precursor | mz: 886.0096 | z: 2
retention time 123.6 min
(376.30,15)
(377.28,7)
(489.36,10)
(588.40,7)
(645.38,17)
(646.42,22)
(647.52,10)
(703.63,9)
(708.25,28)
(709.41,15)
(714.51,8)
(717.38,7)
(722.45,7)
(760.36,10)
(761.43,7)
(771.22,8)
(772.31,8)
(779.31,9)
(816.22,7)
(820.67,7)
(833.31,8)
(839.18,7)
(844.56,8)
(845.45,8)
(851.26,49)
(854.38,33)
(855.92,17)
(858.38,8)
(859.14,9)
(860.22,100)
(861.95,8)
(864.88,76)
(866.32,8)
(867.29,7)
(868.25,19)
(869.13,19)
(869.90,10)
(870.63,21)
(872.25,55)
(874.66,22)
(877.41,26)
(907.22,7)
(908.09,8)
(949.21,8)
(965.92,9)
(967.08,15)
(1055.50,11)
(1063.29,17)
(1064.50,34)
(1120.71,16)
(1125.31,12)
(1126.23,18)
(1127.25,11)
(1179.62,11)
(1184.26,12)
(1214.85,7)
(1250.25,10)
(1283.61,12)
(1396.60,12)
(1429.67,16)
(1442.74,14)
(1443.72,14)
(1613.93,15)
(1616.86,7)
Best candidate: (tmt)-ISYDAQFEVIK(tmt)
Reliability: secure
Elemental formula: C77[13C]8H133N15[15N]2O23
Monoisotopic mass: 1769.9969 Da
Share of listed intensity explained: 17%
Bonds covered: 7 of 10
Protein match: Platelet endothelial cell adhesion molecule (PECAM1, P16284)
Protein positions: 413-423
Measured neutral mass: 1770.005 Da
Ion assignments:
  376.30 y1
  489.36 y2
  588.40 y3
  717.38 y4
  864.88 y5
  708.25 b4
  779.31 b5
  907.22 b6
  709.41 b4 M+1

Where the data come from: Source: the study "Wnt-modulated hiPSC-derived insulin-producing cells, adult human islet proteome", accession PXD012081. Species sampled: Homo sapiens. Recorded for this sample: run type: fraction series; material: hiPSC-derived pancreatic endocrine cells and adult pancreatic islets (mixed in TMT pool); extract: basic pH reversed-phase peptide fraction. Protease used: trypsin. Instrument: Orbitrap Fusion, CID. Expect fragment mass errors of up to 0.5 m/z.